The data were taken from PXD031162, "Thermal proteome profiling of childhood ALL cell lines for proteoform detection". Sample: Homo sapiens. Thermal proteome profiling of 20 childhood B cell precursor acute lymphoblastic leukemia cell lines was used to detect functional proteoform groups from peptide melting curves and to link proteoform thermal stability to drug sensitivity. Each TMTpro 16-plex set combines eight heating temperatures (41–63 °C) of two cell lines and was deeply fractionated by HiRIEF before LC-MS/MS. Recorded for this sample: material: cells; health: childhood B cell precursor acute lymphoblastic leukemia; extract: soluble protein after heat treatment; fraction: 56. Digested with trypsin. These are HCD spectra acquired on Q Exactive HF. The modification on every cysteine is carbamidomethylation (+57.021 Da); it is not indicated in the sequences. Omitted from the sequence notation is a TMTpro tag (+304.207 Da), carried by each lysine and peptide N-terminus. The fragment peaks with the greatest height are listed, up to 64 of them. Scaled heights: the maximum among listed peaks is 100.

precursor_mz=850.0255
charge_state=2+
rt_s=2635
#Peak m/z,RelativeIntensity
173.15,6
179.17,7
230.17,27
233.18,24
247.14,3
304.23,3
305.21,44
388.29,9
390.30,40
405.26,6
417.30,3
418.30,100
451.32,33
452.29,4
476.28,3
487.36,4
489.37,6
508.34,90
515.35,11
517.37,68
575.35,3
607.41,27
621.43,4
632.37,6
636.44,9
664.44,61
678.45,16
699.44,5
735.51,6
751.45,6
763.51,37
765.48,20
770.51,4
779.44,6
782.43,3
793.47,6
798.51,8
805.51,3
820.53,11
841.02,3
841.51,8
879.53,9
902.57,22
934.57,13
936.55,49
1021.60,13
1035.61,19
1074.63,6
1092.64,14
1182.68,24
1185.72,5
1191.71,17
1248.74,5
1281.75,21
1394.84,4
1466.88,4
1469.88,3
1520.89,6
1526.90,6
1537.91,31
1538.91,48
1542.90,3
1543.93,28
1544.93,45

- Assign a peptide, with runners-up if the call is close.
  IVFVGNSAVGK - near certain, 99%

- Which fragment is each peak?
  [(247.14, "int VF"), (305.21, "whole tag"), (390.30, "a1"), (418.30, "b1"), (451.32, "y1"), (489.37, "a2"), (508.34, "y2"), (517.37, "b2"), (607.41, "y3"), (632.37, "y10-H2O++"), (636.44, "a3"), (664.44, "b3"), (678.45, "y4"), (735.51, "a4"), (763.51, "b4"), (765.48, "y5"), (820.53, "b5"), (841.02, "prec-H2O++"), (841.51, "prec-NH3++"), (879.53, "y6"), (934.57, "b6"), (936.55, "y7"), (1021.60, "b7"), (1035.61, "y8"), (1074.63, "b8-H2O"), (1092.64, "b8"), (1182.68, "y9"), (1191.71, "b9"), (1248.74, "b10"), (1281.75, "y10")]

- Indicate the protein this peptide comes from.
  EF-hand calcium-binding domain-containing protein 4B (CRACR2A, Q9BSW2), residues 548 to 558.

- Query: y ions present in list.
  y1, y2, y3, y4, y5, y6, y7, y8, y9 and y10.

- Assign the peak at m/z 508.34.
  Assignment for m/z 508.34: y2, i.e. the last 2 residues (GK), charge 1+.